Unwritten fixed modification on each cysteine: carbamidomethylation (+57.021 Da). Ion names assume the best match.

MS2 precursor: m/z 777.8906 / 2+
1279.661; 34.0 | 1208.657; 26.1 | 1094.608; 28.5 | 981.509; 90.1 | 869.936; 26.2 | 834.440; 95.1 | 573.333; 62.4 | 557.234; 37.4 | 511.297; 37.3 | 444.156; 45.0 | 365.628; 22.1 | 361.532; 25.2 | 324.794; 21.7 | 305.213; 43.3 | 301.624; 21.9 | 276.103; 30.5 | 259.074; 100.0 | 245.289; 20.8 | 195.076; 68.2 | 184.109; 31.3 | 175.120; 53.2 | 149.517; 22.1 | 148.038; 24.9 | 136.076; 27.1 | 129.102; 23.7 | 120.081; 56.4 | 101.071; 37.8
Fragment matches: {"y1 +R": 175.120, "y5": 573.333, "y8 +GGF": 834.440, "y9 +F": 981.509, "y10 +L": 1094.608, "y11 +N": 1208.657, "y12 +A": 1279.661, "b2 +QM[Oxidation]": 276.103, "b2-NH3": 259.074, "b4-NH3": 444.156, "b5-NH3": 557.234, "a1": 101.071, "immonium F": 120.081}
Hits:
1. QM[Oxidation]ANLFGGFPTSLR (almost certain, 99%)
Calculated monoisotopic mass: 1553.7660 Da
Precursor mass error: +0.4 ppm
Explained intensity: 63%
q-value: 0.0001
Protein: Hsp20/alpha crystallin family protein (ibpA1, Q0KBR3)
Location: 20-33
Neutral mass: 1553.767 Da

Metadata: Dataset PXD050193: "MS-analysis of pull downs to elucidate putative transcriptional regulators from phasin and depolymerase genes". Sample origin: Cupriavidus necator H16. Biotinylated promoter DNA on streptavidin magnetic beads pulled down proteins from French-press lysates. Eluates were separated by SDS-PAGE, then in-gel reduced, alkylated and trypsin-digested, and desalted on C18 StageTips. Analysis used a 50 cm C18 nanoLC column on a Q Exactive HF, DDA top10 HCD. The sample: strain: Re2058/pCB113 (derived from H16); material: promoter pull-down eluate from crude protein extract; medium: mineral salts medium with canola oil and urea; treatment: promoter DNA pull-down. Protease used: trypsin. MS/MS acquired on Q Exactive HF. Fragment peaks have been charge-reduced to 1+ wherever their charge could be determined.